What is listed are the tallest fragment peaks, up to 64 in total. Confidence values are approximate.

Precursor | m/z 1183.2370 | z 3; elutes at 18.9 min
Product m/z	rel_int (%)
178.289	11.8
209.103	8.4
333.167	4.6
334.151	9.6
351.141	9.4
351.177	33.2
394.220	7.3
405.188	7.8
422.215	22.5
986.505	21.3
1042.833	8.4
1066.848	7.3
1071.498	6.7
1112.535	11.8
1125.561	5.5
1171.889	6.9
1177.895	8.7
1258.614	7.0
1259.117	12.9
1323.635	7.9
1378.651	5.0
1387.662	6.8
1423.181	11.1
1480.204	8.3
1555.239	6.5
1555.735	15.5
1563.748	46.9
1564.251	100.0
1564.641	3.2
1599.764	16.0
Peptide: VNHAPANAQEHEAARPSPQHQYQPPYASAQPR, probability 60%; or something else, probability 40%
Peak annotations: {"y9": 986.505, "y20++": 1125.561, "y22++": 1258.614, "y28++": 1563.748, "b3": 351.177, "b4": 422.215, "b25++": 1378.651, "y28-NH3++": 1555.239, "b3-H2O": 333.167, "b3-NH3": 334.151, "b4-NH3": 405.188, "a4": 394.220, "int. HA": 209.103, "y22++ isotope": 1259.117, "y28-NH3++ isotope": 1555.735, "y28++ isotope": 1564.251}

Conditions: Material from Escherichia coli was analysed. Proteins were cut into peptides with trypsin. The data come from Orbitrap Fusion Lumos.